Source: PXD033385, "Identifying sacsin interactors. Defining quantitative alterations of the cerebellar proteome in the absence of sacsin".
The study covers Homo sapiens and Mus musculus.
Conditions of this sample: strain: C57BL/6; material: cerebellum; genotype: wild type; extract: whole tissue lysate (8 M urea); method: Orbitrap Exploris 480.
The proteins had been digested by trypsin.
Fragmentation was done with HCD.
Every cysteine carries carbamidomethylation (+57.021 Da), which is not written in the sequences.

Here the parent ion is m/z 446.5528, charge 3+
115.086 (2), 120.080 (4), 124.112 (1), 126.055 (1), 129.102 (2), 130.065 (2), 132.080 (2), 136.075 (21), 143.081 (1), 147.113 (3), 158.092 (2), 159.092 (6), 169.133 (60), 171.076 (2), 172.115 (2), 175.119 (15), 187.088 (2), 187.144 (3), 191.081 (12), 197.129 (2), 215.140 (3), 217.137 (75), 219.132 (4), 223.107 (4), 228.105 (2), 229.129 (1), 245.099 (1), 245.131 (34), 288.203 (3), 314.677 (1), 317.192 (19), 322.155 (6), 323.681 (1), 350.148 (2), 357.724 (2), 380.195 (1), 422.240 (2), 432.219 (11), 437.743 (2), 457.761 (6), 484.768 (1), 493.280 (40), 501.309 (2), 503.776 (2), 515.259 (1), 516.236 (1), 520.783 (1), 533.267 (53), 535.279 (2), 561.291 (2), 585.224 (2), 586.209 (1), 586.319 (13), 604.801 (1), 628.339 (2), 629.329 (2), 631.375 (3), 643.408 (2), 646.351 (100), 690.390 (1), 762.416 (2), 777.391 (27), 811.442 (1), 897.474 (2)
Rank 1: ESDDRFSNVIR
Match probability: 90%
Other possibilities: none found
Chemical formula: C55H88N18O21 | Bond coverage: 6 of 10 | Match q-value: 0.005 | Protein's organism: Mus musculus | Measured neutral mass: 1336.637 Da
Identified fragments: 175.12 is y1, 288.20 is y2, 501.31 is y4, 503.78 is y8^2, 561.29 is y9^2, 604.80 is y10^2, 158.09 is y1-NH3, 437.74 is y7-NH3^2, 585.22 is b5-H2O, 586.21 is b5-NH3, 120.08 is imm. F